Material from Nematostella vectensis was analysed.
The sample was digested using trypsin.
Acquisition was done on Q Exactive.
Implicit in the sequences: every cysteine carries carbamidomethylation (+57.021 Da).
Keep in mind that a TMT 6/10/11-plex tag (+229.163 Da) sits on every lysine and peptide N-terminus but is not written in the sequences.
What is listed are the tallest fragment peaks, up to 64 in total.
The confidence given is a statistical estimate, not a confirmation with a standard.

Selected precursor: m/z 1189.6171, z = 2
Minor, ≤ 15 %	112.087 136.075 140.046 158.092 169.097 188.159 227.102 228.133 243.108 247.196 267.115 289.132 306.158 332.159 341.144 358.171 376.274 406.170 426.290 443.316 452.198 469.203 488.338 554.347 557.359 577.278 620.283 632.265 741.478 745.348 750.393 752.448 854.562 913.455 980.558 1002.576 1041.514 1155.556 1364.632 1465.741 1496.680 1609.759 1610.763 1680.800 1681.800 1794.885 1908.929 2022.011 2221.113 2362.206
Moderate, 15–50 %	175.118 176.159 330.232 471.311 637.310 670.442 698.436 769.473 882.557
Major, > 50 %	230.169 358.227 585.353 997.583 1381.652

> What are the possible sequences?
  QLNLAIDPENQYLPAYMR: 99%

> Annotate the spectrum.
ion	m/z
immonium R-NH3	112.087
immonium Y	136.075
y1-NH3	158.092
int. PA	169.097
y1	175.118
int. PE	227.102
int. LN	228.133
whole tag	230.169
int. NQ	243.108
y2-NH3	289.132
y2	306.158
a1	330.232
int. PAY	332.159
int. PEN	341.144
b1	358.227
int. NQY	406.170
a2	443.316
y3-NH3	452.198
int. PENQ	469.203
b2	471.311
a3	557.359
b3	585.353
y5-NH3	620.283
int. PENQY	632.265
y5	637.310
a4	670.442
b4	698.436
a5	741.478
int. PENQYL	745.348
y6	750.393
b5-NH3	752.448
b5	769.473
a6	854.562
b6	882.557
y7	913.455
b7-NH3	980.558
b7	997.583
y8	1041.514
y9	1155.556
y11-NH3	1364.632
y11	1381.652
y12	1496.680
y13	1609.759
y14	1680.800

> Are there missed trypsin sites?
No, none.

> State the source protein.
Tropomodulin (NEMVEDRAFT_v1g102755, A7S397), residues 34 to 51.

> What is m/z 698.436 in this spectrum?
mz=698.436; ion=b4; description=the first 4 residues (QLNL), charge 1+

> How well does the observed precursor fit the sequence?
With a calculated m/z of 1189.6224, the error comes to -4.5 ppm.